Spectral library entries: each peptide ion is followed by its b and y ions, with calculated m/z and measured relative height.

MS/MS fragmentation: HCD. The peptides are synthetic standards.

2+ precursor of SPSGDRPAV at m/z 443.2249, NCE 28
118.086 3% y1;
185.092 30% b2;
272.124 4% b3;
286.176 3% y3;
329.146 1% b4;
351.182 3% y7 2+;
384.685 4% b8 2+;
399.709 87% y8 2+;
442.277 5% y4;
557.304 6% y5;
600.274 2% b6;
614.326 32% y6;
701.358 100% y7;
768.363 3% b8;
798.410 6% y8

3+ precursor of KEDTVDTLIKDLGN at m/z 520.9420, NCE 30
133.061 40% y1;
190.082 16% y2;
258.145 5% b2;
303.166 3% y3;
330.190 6% y6 2+;
344.661 3% b6 2+;
373.172 7% b3;
386.732 3% y7 2+;
395.185 8% b7 2+;
418.193 5% y4;
474.219 21% b4;
546.288 65% y5;
573.288 23% b5;
629.830 9% b11 2+;
659.372 100% y6;
686.372 5% b12 2+;
688.315 44% b6;
714.883 3% b13 2+;
772.456 9% y7;
789.362 46% b7;
873.504 6% y8;
902.447 20% b8;
988.531 4% y9;
1015.531 10% b9

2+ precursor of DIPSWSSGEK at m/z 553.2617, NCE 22
229.118 7% b2;
439.206 100% y8 2+;
693.320 1% y6;
780.352 2% y7;
877.405 25% y8

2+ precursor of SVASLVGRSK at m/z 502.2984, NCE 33
147.113 4% y1;
187.108 58% b2;
234.145 3% y2;
258.145 18% b3;
273.672 1% y5 2+;
330.214 6% y6 2+;
345.177 9% b4;
373.730 12% y7 2+;
390.246 2% y3;
409.248 31% y8 2+;
447.267 37% y4;
458.261 2% b5;
458.782 3% y9 2+;
546.336 56% y5;
659.420 29% y6;
746.452 56% y7;
770.452 2% b8;
817.489 100% y8;
857.484 1% b9

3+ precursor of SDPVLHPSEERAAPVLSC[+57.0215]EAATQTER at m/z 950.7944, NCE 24
399.187 17% b4;
512.271 17% b5;
649.330 33% b6;
1101.526 100% y20 2+;
1170.056 42% y21 2+;
1226.598 17% y22 2+

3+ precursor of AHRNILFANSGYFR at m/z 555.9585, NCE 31
175.119 18% y1;
209.103 12% b2;
240.127 13% b4 2+;
296.669 96% b5 2+;
315.156 2% y5 2+;
322.187 10% y2;
353.211 100% b6 2+;
365.204 3% b3;
372.177 2% y6 2+;
426.746 67% b7 2+;
462.264 37% b8 2+;
479.247 21% b4;
481.230 2% y8 2+;
485.251 14% y3;
519.286 10% b9 2+;
542.272 52% y4;
562.802 4% b10 2+;
592.331 66% b5;
629.304 66% y5;
705.415 72% b6;
729.386 21% y12 2+;
743.347 93% y6;
746.378 1% b13 2+;
797.916 3% y13 2+;
814.384 82% y7;
852.484 24% b7;
923.521 15% b8;
961.453 68% y8;
1037.564 2% b9;
1074.537 5% y9

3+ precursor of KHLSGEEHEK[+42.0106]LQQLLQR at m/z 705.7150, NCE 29
175.119 14% y1;
266.161 16% b2;
303.178 10% y2;
379.245 12% b3;
416.262 11% y3;
459.725 8% b8 2+;
524.246 10% b9 2+;
529.346 12% y4;
609.299 18% b10 2+;
652.341 3% b6;
657.404 14% y5;
665.841 21% b11 2+;
667.881 11% y10 2+;
729.870 8% b12 2+;
732.402 11% y11 2+;
785.463 30% y6;
793.900 3% b13 2+;
825.434 12% y13 2+;
850.442 8% b14 2+;
868.950 63% y14 2+;
898.547 29% y7;
925.492 100% y15 2+;
994.021 29% y16 2+;
1068.652 16% y8;
1197.695 11% y9

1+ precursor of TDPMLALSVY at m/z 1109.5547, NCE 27
281.150 2% y2;
445.175 11% b4;
481.266 2% y4;
552.303 3% y5;
558.259 35% b5;
629.296 91% b6;
665.387 3% y6;
742.380 100% b7;
829.412 47% b8;
893.480 14% y8;
928.481 21% b9

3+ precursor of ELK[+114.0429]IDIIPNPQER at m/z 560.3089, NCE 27
175.119 1% y1;
243.134 1% b2;
265.140 3% y4 2+;
370.688 57% y6 2+;
413.737 2% b6 2+;
427.230 2% y7 2+;
485.272 3% b3;
529.273 28% y4;
598.356 2% b4;
643.316 6% y5;
713.383 4% b5;
718.896 1% y11 2+;
740.369 100% y6;
826.467 29% b6;
853.453 1% y7;
939.551 10% b7

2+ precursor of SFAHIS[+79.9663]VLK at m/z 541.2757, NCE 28
147.113 100% y1;
235.108 100% b2;
260.197 33% y2;
306.145 28% b3;
359.265 12% y3;
388.707 43% y6 2+;
424.225 85% y7 2+;
443.204 46% b4;
497.760 19% y8 2+;
526.264 22% y4;
556.288 25% b5;
639.348 15% y5;
723.286 4% b6;
776.407 38% y6;
822.355 12% b7;
847.444 58% y7;
935.439 25% b8

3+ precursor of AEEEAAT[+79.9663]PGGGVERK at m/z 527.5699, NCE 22
201.087 45% b2;
330.130 10% b3;
400.225 13% y8 2+;
459.172 5% b4;
490.732 7% y9 2+;
526.250 19% y10 2+;
530.209 3% b5;
561.769 30% y11 2+;
601.246 1% b6;
626.290 29% y12 2+;
690.811 100% y13 2+;
755.333 6% y14 2+;
799.442 6% y8

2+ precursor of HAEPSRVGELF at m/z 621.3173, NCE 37
166.086 10% y1;
209.103 82% b2;
279.170 3% y2;
338.146 12% b3;
339.670 3% b6 2+;
435.199 5% b4;
482.236 12% b9 2+;
538.778 2% b10 2+;
720.404 2% y6;
807.436 4% y7;
834.422 1% b8;
904.489 100% y8;
963.464 9% b9;
1033.531 52% y9;
1104.568 74% y10